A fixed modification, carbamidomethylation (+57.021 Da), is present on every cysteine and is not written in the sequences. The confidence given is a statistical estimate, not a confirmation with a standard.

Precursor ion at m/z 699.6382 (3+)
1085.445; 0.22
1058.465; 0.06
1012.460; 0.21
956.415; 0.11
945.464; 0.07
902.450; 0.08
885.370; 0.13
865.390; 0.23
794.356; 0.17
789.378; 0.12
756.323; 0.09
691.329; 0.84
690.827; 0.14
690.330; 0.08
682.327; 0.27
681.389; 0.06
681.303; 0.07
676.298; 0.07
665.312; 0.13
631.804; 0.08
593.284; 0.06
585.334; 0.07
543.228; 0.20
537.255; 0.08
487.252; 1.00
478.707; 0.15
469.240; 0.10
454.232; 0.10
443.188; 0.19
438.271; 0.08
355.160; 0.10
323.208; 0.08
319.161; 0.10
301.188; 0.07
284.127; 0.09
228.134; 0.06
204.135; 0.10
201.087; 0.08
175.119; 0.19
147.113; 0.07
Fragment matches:
147.113  y1+
443.188  b8++
478.707  b9++
537.255  y5+
543.228  b10++
665.312  y6+
756.323  b7+
794.356  y7+
865.390  y8+
885.370  b8+
956.415  b9+
1012.460  y9+
1085.445  b10+
Call: [+26.0157]-QDRDSGAEAEFAEQSSESK (confidence 80%)

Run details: Experimental condition: organism: Synechococcus; treatment: cyanophage infection. Enzymatic digestion was performed using trypsin. The fragmentation method was HCD, and the measurements were made on Q Exactive.